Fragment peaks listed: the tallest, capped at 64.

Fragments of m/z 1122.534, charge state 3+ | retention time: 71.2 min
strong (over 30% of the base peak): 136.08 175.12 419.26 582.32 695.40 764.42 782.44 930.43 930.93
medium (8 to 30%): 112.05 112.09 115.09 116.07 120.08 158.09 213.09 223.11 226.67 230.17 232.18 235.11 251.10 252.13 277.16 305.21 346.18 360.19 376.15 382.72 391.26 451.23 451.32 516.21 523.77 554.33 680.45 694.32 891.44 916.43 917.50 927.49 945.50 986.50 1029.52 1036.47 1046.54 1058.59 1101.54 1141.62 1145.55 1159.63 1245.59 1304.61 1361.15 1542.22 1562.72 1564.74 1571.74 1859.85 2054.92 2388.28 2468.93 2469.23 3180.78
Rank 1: [TMTpro]-NYLSYLTAPDYSAFETDIM[Oxidation]RNEFER
Confidence in the match: highly likely
Mods: a TMTpro tag on the N-terminus and oxidation on M19 | Chemical formula: C144[13C]7H222N34[15N]2O49S | Bond coverage: 10 of 24 | Order taken from the database: A8-R20, N21-E22, F23-E24
Identified fragments:
175.12	y1
451.23	y3
694.32	y5
419.26	b1
582.32	b2
695.40	b3
782.44	b4
945.50	b5
1058.59	b6
1159.63	b7
158.09	y1-NH3
1046.54	y8-CH4SO
1859.85	y15-CH4SO
764.42	b4-H2O
927.49	b5-H2O
1141.62	b7-H2O
391.26	a1
554.33	a2
917.50	a5
213.09	internal-PD
223.11	internal-SY-CO
251.10	internal-SY
277.16	internal-YL
376.15	internal-PDY
112.09	imm(R-NH3)
120.08	imm(F)
136.08	imm(Y)
305.21	cleaved tag

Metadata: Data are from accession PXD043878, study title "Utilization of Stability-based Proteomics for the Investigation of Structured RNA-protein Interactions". Organism of origin: Homo sapiens. Experimental condition: strain: LNCaP; material: nuclear lysate. Enzyme used for proteolysis: trypsin. Instrument = Orbitrap Exploris 480; fragmentation = HCD.